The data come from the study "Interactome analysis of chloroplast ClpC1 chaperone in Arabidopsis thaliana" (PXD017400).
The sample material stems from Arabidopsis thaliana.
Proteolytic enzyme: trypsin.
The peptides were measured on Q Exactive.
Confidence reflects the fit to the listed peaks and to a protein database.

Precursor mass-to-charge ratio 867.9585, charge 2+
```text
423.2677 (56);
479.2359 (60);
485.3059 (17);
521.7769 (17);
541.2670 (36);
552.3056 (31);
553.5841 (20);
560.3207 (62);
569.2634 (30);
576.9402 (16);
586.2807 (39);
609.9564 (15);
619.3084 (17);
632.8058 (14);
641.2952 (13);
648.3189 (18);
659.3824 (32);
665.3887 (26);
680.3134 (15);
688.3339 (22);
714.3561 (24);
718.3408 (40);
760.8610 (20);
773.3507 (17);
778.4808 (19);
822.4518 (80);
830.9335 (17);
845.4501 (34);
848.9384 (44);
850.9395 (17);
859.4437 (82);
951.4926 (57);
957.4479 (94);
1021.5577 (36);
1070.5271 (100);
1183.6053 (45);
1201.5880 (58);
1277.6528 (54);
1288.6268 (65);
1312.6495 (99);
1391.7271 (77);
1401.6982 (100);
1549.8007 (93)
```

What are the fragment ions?
423.27 = y3; 552.31 = y4; 665.39 = y5; 778.48 = y6; 1021.56 = y8; 1277.65 = y10; 1391.73 = y11; 1549.80 = y13; 714.36 = b6; 957.45 = b8; 1070.53 = b9; 1183.61 = b10; 1312.65 = b11; 569.26 = b5-NH3; 648.32 = b11-NH3++; 859.44 = precursor-NH3++

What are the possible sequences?
1. K(cam)SANQQNEILEYLK (prob. 0.85)

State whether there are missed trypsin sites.
No.

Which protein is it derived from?
At1g63610 (F24D7.19, Q9CAC8), residues 235 to 248 (not unique: other genes encoding it, 3).